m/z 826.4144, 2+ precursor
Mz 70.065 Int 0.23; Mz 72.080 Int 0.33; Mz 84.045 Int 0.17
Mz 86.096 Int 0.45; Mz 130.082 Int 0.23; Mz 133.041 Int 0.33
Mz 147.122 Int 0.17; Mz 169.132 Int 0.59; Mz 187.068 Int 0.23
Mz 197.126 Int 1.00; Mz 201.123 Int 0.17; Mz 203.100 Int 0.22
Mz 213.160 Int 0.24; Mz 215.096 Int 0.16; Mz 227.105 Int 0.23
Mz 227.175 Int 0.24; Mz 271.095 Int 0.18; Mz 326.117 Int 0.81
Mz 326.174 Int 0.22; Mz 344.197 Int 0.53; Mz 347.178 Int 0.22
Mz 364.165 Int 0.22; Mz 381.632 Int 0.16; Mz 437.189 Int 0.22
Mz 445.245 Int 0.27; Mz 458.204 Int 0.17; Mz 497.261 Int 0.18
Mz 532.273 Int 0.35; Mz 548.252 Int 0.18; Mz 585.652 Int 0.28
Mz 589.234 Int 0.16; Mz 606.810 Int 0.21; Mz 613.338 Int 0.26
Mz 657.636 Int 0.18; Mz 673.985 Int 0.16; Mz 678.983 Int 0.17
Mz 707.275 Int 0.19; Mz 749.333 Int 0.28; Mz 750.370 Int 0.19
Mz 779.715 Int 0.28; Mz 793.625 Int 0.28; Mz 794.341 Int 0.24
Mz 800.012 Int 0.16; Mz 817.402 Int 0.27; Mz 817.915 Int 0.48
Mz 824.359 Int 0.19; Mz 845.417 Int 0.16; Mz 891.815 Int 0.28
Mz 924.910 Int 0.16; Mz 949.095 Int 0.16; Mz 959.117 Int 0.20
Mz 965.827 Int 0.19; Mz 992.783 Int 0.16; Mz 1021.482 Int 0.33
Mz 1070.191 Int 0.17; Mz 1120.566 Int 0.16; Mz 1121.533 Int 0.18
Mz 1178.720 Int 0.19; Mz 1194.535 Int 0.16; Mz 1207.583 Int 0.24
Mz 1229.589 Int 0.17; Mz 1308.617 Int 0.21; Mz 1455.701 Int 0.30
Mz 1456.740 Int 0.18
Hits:
  PVFTSVGNVVNDEFK, weak, 40%
Measured neutral mass: 1650.814 Da
Explained peaks: 1021.48 -> y9; 1120.57 -> y10; 1207.58 -> y11; 1308.62 -> y12; 1455.70 -> y13; 197.13 -> b2; 344.20 -> b3; 445.25 -> b4; 532.27 -> b5; 1229.59 -> b12; 613.34 -> b6-H2O; 169.13 -> a2; 817.40 -> precursor-H2O²⁺; 817.92 -> precursor-NH3²⁺; 70.07 -> immonium P; 72.08 -> immonium V; 84.05 -> immonium E-H2O

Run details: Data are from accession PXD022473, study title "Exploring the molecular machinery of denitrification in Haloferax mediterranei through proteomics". The sample material stems from Haloferax mediterranei ATCC 33500. The sample: strain: R-4 (ATCC 33500); material: membrane fraction (detergent micelles); genotype: wild type; treatment: anaerobic with 50 mM nitrate (denitrifying); time: 6 days anaerobic incubation; medium: 20% salt water with 0.5% yeast extract; extract: Triton X-100 solubilised membrane proteins; method: reversed-phase peptide LC, positive ESI QTOF, Auto MS/MS. Enzyme: trypsin. Fragmentation: CID.